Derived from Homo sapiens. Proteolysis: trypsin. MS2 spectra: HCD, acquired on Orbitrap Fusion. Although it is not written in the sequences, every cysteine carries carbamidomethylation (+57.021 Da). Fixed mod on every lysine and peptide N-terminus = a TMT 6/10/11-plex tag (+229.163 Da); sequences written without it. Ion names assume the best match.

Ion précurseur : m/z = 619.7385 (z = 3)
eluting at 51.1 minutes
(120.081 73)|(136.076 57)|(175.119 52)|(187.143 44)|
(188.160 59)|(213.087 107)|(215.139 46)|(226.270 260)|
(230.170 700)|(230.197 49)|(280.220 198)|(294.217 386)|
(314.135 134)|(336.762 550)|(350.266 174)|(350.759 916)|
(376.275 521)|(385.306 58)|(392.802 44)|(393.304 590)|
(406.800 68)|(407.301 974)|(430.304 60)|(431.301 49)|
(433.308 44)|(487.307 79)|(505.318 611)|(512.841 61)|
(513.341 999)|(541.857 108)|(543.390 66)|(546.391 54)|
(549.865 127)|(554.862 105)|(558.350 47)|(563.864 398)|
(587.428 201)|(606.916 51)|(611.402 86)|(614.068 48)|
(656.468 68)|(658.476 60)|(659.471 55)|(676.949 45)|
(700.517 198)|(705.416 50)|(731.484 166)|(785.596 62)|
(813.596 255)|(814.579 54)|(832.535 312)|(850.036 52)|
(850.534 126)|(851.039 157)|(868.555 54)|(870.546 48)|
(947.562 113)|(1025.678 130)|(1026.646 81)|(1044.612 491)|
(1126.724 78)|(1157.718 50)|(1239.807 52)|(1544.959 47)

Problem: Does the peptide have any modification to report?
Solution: No, nothing to report.

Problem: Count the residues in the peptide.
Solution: 10 residues.

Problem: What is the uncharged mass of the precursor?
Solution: It is 1856.194 Da, since (m/z − 1.00728) × 3 gives that value.

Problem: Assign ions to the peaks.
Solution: 187.143 internal-TI-28 | 213.087 internal-PD | 215.139 internal-TI | 230.170 whole tag | 294.217 b1^2+ | 314.135 internal-PDT | 350.759 b2^2+ | 376.275 y1 | 407.301 b3^2+ | 487.307 y2-18 | 505.318 y2 | 513.341 b5^2+ | 554.862 b6-18^2+ | 563.864 b6^2+ | 587.428 b1 | 611.402 b7-18^2+ | 614.068 prec-17^3+ | 676.949 b8^2+ | 700.517 b2 | 731.484 y4 | 785.596 a3 | 813.596 b3 | 832.535 y5 | 947.562 y6 | 1025.678 b5 | 1044.612 y7 | 1126.724 b6 | 1239.807 b7

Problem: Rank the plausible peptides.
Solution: KLLPDTILEK 0.99

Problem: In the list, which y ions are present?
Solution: y1, y2, y4, y5, y6 and y7.

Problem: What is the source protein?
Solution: U3 small nucleolar RNA-associated protein NOL7 (NOL7, Q9UMY1), residues 112 to 121.

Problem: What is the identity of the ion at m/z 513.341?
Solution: Ion b5^2+ is the peak at m/z 513.341: the first 5 residues (KLLPD), charge 2+.

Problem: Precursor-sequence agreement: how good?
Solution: The m/z should be 619.7391 in theory, so the error is -1.0 ppm.